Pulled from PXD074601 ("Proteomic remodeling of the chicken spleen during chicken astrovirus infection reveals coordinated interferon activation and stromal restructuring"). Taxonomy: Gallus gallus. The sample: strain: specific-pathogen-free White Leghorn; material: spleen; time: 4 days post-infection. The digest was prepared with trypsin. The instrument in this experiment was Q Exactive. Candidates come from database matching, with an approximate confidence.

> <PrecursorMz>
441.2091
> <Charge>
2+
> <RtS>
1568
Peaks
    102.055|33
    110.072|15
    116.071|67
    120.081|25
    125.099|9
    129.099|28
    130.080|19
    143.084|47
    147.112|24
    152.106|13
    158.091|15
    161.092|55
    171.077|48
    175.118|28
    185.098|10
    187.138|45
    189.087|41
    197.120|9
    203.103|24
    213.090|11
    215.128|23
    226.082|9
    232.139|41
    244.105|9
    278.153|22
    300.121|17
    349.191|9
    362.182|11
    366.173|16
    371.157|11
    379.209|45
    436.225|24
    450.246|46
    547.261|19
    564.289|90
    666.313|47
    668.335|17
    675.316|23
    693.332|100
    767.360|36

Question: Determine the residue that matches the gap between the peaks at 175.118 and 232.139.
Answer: Gap 57.021: glycine (G), residue mass 57.021.

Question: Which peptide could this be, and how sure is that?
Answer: STENAFGR (confident, 99%)

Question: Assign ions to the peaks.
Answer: {"Imm-E": 102.055, "Imm-F": 120.081, "y(1)-17": 158.091, "a(2)": 161.092, "b(2)-18": 171.077, "y(1)": 175.118, "b(2)": 189.087, "y(2)": 232.139, "b(3)-18": 300.121, "y(3)-17": 362.182, "y(3)": 379.209, "y(4)": 450.246, "y(5)-17": 547.261, "y(5)": 564.289, "y(6)-18": 675.316, "y(6)": 693.332}

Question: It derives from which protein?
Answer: Caldesmon (CALD1, P12957), residues 490 to 497.

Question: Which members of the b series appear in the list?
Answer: b2.

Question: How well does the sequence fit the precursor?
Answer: Taking 441.2092 as the calculated m/z, the error equals -0.3 ppm.

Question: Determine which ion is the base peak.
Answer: The m/z 693.332 peak is y(6), meaning the last 6 residues (ENAFGR), charge 1+.